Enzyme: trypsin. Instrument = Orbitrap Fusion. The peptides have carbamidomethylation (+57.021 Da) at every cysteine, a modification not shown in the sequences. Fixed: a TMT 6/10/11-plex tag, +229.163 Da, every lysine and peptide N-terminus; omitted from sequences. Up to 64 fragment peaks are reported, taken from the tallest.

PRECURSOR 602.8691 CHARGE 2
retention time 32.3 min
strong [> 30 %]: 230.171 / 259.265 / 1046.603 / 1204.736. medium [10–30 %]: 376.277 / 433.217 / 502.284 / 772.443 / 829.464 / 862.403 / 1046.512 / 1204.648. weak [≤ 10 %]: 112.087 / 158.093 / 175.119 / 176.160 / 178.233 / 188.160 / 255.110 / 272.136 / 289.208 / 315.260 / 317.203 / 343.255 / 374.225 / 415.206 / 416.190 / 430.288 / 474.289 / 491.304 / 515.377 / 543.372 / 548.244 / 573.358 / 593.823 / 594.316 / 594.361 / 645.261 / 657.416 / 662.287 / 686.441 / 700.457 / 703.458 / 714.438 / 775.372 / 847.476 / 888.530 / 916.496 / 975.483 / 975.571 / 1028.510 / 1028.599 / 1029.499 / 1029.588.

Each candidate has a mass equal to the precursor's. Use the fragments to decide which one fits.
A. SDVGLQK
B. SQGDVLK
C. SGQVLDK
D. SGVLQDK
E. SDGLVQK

(C)
How many b and y ions match? 4 for A, 6 for B, 9 for C, 7 for D and 4 for E.

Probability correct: 95%
Fragment matches: tag ion (230.17) | a1 (289.21) | b1 (317.20) | b2 (374.23) | y1 (376.28) | a3 (474.29) | y2 (491.30) | b3 (502.28) | precursor-NH3^2 (594.36) | a5 (686.44) | y4 (703.46) | b5 (714.44) | b6 (829.46) | y6 (888.53) | precursor (1204.74)
Likely also present: ISLNDGSNR (2+, m/z 602.83): y1 (175.12) | b2 (430.29) | y4 (433.22) | b3 (543.37) | y5 (548.24) | b4 (657.42) | y6 (662.29) | b5 (772.44) | y7 (775.37) | y8 (862.40) | b7 (916.50)